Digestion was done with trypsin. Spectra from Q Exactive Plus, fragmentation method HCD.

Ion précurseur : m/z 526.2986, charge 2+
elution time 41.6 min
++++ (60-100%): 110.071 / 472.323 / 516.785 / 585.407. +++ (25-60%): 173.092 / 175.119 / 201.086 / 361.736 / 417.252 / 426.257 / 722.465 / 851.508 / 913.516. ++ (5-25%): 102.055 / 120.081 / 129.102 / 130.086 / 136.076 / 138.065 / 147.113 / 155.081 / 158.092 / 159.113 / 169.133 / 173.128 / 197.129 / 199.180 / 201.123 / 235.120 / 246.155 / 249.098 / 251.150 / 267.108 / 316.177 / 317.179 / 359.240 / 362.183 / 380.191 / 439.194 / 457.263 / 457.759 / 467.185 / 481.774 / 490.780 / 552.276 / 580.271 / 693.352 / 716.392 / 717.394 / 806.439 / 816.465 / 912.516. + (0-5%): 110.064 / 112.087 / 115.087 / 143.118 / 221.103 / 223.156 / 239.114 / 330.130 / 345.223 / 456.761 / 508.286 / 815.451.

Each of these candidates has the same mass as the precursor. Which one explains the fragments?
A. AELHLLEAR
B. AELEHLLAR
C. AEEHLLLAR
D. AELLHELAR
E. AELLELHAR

AEEHLLLAR, labeled C. Ion types: b and y; matched: 7 for A, 11 for B, 16 for C, 9 for D and 7 for E.

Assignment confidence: 99%
Annotated peaks:
* 175.119 = y1
* 246.155 = y2
* 359.240 = y3
* 472.323 = y4
* 585.407 = y5
* 722.465 = y6
* 361.736 = y6++
* 851.508 = y7
* 426.257 = y7++
* 490.780 = y8++
* 201.086 = b2
* 330.130 = b3
* 467.185 = b4
* 580.271 = b5
* 693.352 = b6
* 806.439 = b7
* 158.092 = y1-NH3
* 417.252 = y7-H2O++
* 481.774 = y8-H2O++
* 173.092 = a2
* 439.194 = a4
* 552.276 = a5
* 223.156 = int HL-CO
* 239.114 = int EH-CO
* 249.098 = int EH-H2O
* 251.150 = int HL
* 267.108 = int EH
* 362.183 = int EHL-H2O
* 380.191 = int EHL
* 102.055 = Imm-E
* 110.071 = Imm-H
* 112.087 = Imm-R-NH3